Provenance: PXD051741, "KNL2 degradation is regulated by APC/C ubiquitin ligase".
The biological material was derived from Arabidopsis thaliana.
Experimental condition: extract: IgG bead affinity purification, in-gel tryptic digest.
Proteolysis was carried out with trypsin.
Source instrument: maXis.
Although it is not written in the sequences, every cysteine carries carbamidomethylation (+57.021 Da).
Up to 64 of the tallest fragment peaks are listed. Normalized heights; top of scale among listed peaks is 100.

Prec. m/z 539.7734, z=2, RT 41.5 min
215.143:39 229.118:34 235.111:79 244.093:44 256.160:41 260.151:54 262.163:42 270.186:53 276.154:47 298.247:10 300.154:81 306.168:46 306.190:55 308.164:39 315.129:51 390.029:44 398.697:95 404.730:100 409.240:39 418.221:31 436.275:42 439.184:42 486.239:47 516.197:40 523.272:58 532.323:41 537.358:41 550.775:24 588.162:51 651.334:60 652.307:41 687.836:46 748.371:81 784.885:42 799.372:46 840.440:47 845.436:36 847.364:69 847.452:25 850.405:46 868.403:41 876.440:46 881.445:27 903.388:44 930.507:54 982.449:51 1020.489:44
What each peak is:
* 276.154 = y(2)
* 651.334 = y(5)
* 244.093 = b(2)
* 315.129 = b(3)
Possible sequences:
1. DQALDFIEK | strong, 90%
PTMs: none
Mass error: -1.8 ppm
Bonds covered: 4 of 8
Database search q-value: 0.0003
Precursor neutral mass: 1077.532 Da
Order not shown by the fragments: D1-Q2, D5-I7, E8-K9